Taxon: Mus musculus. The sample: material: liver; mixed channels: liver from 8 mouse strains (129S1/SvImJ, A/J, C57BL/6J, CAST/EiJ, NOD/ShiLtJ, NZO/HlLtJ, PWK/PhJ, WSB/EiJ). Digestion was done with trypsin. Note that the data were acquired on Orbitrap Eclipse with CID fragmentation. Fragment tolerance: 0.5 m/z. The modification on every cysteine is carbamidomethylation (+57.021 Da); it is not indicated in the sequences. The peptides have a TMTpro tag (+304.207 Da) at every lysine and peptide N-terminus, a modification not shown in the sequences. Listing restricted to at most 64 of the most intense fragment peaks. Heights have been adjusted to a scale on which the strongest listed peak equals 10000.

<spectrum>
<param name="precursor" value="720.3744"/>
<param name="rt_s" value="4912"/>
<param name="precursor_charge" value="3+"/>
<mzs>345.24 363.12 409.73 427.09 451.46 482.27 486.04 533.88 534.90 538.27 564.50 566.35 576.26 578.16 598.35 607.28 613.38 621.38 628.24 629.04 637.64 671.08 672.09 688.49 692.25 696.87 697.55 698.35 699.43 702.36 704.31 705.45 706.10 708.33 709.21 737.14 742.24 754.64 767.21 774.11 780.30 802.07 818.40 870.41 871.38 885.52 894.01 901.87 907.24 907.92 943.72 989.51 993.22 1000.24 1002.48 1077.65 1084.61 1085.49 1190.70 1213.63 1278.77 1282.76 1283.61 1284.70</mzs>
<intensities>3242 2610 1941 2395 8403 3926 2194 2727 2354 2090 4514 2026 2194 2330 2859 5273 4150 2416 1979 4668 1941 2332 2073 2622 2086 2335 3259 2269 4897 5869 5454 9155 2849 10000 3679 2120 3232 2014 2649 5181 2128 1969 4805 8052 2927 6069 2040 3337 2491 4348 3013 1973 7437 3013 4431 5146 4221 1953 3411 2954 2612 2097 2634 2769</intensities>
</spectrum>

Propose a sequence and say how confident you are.
ASLELQEDVQEMHAVR (99%)

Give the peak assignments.
b4 705.45; y7 870.41; b15^2 993.22; y10^2 607.28; b11^2 774.11; b5 818.40; b13^2 907.92; y9 1084.61; y5 613.38; y4 482.27; b8 1190.70; y3 345.24; b14^2 943.72; y10 1213.63; y7 13C 871.38; y10-18^2 598.35; y9-18^2 533.88; b3 576.26; y14^3 566.35; y9 13C 1085.49

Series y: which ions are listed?
y3, y4, y5, y7, y9, y10 and y14.

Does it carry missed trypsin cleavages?
There are none.

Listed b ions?
b3, b4, b5, b8, b11, b13, b14 and b15.